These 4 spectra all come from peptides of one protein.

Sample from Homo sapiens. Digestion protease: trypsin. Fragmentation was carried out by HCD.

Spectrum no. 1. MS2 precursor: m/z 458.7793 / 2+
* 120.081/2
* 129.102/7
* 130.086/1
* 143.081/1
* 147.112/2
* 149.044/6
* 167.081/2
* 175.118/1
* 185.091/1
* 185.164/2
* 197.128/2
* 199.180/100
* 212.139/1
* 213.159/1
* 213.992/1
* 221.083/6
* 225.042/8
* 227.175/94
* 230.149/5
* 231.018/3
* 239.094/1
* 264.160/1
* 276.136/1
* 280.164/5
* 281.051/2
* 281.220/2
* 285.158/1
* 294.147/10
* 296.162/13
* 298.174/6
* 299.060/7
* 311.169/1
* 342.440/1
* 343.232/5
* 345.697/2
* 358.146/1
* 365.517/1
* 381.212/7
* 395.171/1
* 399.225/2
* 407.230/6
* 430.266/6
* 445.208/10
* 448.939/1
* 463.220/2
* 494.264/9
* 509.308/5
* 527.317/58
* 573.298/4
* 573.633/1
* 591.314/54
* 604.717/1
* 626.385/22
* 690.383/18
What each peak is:
* 129.102 = y1-H2O
* 130.086 = y1-NH3
* 147.112 = y1
* 167.081 = PS-H2O internal
* 185.091 = PS internal
* 185.164 = LV-CO internal
* 197.128 = VP internal
* 199.180 = a2
* 213.159 = LV internal
* 227.175 = b2
* 230.149 = y2-CH4SO
* 264.160 = y5-CH4SO 2+
* 276.136 = y2-H2O
* 280.164 = PSL-H2O internal
* 294.147 = y2
* 296.162 = y5 2+
* 298.174 = PSL internal
* 343.232 = y3-CH4SO
* 345.697 = y6 2+
* 407.230 = y3
* 430.266 = y4-CH4SO
* 445.208 = PSLM[+15.9949] internal
* 494.264 = y4
* 527.317 = y5-CH4SO
* 591.314 = y5
* 626.385 = y6-CH4SO
* 690.383 = y6
Sequence: LLVPSLM[+15.9949]K (0.99)

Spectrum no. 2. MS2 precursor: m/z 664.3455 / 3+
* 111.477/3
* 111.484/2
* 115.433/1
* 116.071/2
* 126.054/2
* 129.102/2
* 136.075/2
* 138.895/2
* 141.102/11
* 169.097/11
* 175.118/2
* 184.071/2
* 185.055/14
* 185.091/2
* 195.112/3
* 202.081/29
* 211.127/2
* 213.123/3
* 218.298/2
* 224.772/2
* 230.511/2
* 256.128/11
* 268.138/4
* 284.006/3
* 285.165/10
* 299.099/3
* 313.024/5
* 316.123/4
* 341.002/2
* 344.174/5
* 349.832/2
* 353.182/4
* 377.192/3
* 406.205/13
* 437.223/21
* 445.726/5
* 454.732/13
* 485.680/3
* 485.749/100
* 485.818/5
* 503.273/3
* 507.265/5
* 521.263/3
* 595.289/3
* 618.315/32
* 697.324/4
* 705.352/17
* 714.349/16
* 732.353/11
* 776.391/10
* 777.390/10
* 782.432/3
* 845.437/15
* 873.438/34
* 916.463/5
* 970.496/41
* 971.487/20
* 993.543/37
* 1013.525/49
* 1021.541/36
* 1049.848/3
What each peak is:
* 141.102 = PA-CO internal
* 169.097 = PA internal
* 175.118 = y1
* 185.091 = PS internal
* 195.112 = PP internal
* 256.128 = TGP internal
* 268.138 = b2-NH3
* 285.165 = b2
* 344.174 = y7-H2O 2+
* 353.182 = y7 2+
* 406.205 = b8 2+
* 437.223 = y9 2+
* 445.726 = b9-H2O 2+
* 454.732 = b9 2+
* 485.749 = y10 2+
* 521.263 = y5
* 618.315 = y6
* 697.324 = b7-NH3
* 705.352 = y7
* 714.349 = b7
* 776.391 = y8
* 873.438 = y9
* 970.496 = y10
* 993.543 = a10
* 1021.541 = b10
Sequence: QRPSSTGPPLPPASPSATSR (0.99)

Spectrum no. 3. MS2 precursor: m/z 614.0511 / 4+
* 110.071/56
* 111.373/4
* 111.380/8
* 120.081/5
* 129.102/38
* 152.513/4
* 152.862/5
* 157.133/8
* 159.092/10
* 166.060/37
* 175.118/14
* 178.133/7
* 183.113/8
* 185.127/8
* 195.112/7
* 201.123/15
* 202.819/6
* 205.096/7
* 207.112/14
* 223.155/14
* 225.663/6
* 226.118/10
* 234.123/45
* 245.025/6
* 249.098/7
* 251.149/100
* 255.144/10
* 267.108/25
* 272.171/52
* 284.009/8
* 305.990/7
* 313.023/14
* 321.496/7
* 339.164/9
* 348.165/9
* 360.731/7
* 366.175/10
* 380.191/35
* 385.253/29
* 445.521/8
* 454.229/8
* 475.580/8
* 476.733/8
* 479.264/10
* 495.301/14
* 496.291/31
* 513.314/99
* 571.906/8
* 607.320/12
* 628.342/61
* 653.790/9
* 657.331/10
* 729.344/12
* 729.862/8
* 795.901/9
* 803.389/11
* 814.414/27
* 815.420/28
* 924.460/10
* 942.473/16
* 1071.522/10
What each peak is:
* 110.071 = imm. H
* 159.092 = imm. W
* 175.118 = y1
* 223.155 = a2
* 249.098 = HE-H2O internal
* 251.149 = b2
* 255.144 = y2-NH3
* 267.108 = HE internal
* 272.171 = y2
* 348.165 = HEV-H2O internal
* 366.175 = HEV internal
* 380.191 = b3
* 385.253 = y3
* 454.229 = DQLP internal
* 479.264 = b4
* 495.301 = y4-H2O
* 496.291 = y4-NH3
* 513.314 = y4
* 607.320 = b5
* 628.342 = y5
* 657.331 = y10 2+
* 814.414 = y6
* 815.420 = y6 13C
* 924.460 = y7-H2O
* 942.473 = y7
* 1071.522 = y8
Sequence: IHEVQEEM[+15.9949]KNKEQWDQLPR (0.99)

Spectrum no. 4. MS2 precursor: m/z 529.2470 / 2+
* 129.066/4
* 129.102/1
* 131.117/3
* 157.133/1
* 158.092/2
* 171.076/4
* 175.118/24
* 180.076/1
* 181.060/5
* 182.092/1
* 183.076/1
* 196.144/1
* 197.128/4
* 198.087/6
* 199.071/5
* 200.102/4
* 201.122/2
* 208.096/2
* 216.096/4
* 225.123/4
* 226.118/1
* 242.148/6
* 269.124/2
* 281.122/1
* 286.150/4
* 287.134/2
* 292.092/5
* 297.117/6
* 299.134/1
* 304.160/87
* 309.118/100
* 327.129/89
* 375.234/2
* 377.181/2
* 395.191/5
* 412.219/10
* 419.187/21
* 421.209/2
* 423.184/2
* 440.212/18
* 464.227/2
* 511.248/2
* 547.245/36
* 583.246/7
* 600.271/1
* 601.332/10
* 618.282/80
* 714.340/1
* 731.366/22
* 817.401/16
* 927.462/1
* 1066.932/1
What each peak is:
* 158.092 = y1-NH3
* 171.076 = a2
* 175.118 = y1
* 181.060 = b2-H2O
* 198.087 = SQ-H2O internal
* 199.071 = b2
* 200.102 = AQ internal
* 216.096 = SQ internal
* 242.148 = QL internal
* 286.150 = y2-H2O
* 287.134 = y2-NH3
* 299.134 = a3
* 304.160 = y2
* 309.118 = b3-H2O
* 327.129 = b3
* 412.219 = a4
* 419.187 = y3
* 421.209 = y7-H2O 2+
* 423.184 = b4-NH3
* 440.212 = b4
* 511.248 = b5
* 547.245 = y4
* 600.271 = y5-H2O
* 618.282 = y5
* 714.340 = y6-NH3
* 731.366 = y6
Sequence: [-17.0265]-QSQLAQDER (0.99)

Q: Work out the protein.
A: Ubiquitin conjugation factor E4 B (UBE4B, O95155).

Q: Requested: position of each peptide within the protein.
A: QRPSSTGPPLPPASPSATSR (370-389), LLVPSLMK (965-972), IHEVQEEMKNKEQWDQLPR (1048-1066), QSQLAQDER (1073-1081).

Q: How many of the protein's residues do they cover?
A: The covered part amounts to 56 of 1302 residues (4%).